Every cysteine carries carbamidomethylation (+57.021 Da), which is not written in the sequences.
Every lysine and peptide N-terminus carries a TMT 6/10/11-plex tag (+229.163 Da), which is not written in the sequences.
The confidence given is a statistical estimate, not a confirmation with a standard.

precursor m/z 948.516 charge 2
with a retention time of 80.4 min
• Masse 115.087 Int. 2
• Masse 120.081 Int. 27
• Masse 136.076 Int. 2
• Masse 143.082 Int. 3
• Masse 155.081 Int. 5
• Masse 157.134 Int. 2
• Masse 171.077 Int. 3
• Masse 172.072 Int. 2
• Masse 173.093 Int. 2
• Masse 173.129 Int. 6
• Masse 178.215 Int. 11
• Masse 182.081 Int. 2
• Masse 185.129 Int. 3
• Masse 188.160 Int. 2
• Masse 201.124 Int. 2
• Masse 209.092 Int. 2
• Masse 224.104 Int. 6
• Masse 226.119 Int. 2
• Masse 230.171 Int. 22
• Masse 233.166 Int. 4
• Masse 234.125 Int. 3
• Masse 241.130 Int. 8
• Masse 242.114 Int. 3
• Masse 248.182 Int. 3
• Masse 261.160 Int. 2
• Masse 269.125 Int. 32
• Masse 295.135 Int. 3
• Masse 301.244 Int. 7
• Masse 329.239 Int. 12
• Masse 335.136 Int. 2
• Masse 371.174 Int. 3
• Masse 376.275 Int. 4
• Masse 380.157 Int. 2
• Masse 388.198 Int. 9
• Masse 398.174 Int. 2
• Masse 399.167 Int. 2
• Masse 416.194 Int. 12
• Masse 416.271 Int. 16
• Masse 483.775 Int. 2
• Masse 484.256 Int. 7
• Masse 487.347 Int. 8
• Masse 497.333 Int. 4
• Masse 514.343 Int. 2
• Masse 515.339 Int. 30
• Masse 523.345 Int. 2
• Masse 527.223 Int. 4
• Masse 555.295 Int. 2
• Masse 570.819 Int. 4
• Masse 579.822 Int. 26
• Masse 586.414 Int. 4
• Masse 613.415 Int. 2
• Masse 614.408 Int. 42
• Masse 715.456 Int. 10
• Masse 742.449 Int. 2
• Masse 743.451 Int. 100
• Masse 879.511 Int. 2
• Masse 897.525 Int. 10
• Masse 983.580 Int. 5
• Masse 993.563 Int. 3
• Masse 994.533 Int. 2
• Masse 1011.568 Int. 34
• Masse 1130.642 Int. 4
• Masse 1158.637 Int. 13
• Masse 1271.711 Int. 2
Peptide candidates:
  VSVVEPGNFIAATSLY, probability 99%
Chemical formula: C85[13C]4H139N18[15N]O26
Calculated mass: 1895.0243 Da
Backbone bonds with an ion: 10 of 15
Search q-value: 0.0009
Protein: D-beta-hydroxybutyrate dehydrogenase, mitochondrial (Bdh1, Q80XN0)
Location: 233-248
Interpreted peaks:
115.087 → AA-CO internal
120.081 → imm F
136.076 → imm Y
143.082 → AA internal
155.081 → PG internal
157.134 → IA-CO internal
172.072 → GN internal
173.093 → AT internal
173.129 → SL-CO internal
182.081 → y1
185.129 → IA internal
201.124 → SL internal
230.171 → cleaved tag
233.166 → FI-CO internal
261.160 → FI internal
269.125 → PGN internal
301.244 → a1
329.239 → b1
416.194 → PGNF internal
416.271 → b2
487.347 → a3
497.333 → b3-H2O
515.339 → b3
586.414 → a4
614.408 → b4
715.456 → a5
743.451 → b5
879.511 → b7-H2O
897.525 → b7
983.580 → a8
993.563 → b8-H2O
994.533 → b8-NH3
1011.568 → b8
1130.642 → a9
1158.637 → b9
1271.711 → b10

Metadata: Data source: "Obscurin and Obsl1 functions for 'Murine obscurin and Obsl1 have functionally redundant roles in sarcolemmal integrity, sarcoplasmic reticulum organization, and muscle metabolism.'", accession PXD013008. Source organism: Mus musculus. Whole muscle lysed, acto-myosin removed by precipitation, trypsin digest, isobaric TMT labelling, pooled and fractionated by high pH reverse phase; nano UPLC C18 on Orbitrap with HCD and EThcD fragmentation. Experimental condition: run type: fraction series; material: soleus muscle. Digest: trypsin. The spectra come from LTQ Orbitrap Elite, and fragmentation was by HCD.